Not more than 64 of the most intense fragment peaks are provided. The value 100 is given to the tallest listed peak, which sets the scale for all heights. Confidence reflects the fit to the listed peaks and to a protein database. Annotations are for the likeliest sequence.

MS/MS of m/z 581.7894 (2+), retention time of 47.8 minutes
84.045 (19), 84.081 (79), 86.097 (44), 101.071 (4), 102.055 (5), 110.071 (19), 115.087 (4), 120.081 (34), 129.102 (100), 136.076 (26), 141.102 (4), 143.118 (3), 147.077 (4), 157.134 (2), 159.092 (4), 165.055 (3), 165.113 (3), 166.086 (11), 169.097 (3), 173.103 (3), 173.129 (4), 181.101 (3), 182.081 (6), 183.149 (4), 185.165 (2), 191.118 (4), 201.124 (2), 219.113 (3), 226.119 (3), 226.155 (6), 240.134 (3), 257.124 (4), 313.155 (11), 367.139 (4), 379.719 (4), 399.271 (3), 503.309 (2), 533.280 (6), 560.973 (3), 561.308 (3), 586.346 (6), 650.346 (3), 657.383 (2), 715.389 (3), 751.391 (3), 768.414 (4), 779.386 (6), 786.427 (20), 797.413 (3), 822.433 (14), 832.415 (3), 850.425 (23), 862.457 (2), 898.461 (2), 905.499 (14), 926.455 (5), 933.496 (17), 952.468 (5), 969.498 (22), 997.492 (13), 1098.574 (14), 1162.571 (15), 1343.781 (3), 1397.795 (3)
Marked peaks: 84.045 = imm E-H2O; 84.081 = imm K-NH3; 102.055 = imm E; 120.081 = imm F; 166.086 = y1; 313.155 = y2; 503.309 = b4; 586.346 = b5-CH4SO; 650.346 = b5; 715.389 = b6-CH4SO; 751.391 = a6; 779.386 = b6; 786.427 = b7-CH4SO; 822.433 = a7; 832.415 = b7-H2O; 850.425 = b7; 933.496 = b8-CH4SO; 969.498 = a8; 997.492 = b8; 1162.571 = precursor
Best hit: RAKFM[Oxidation]EAFF 0.99
Modifications: oxidation on M5; Error: +0.1 ppm; Cleavages seen: 5 of 8; Protein: Leucine-rich repeat-containing protein 41 (LRRC41, Q15345); Protein's organism: Homo sapiens; Precursor neutral mass: 1161.564 Da; Stretches of unproven order: R1-F4

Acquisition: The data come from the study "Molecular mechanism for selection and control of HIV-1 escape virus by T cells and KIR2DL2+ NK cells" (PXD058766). The study's record names Homo sapiens and Human immunodeficiency virus 1. The study examines how HLA-C*12:02-restricted CD8+ T cells select an HIV-1 Pol escape mutant (PolV472A) and how KIR2DL2+ NK cells recognise cells infected with it. HLA class I immunopeptidomes were profiled from CD4.221-C*12:02 cells infected with wild-type NL4-3 or the PolV472A mutant virus, each sample split into odd and even HPLC fraction pools. Sample details: strain: CD4.221-C*12:02; material: B lymphoblastoid cells; treatment: HIV-1 NL4-3 PolV472A infection; genotype: virus Pol V472A mutant; time: 3 days post infection; extract: HLA class I peptides (W6/32 immunoprecipitation); fraction: even fraction pool. No digest: the peptides were measured without adding a protease. MS/MS acquired on Q Exactive HF.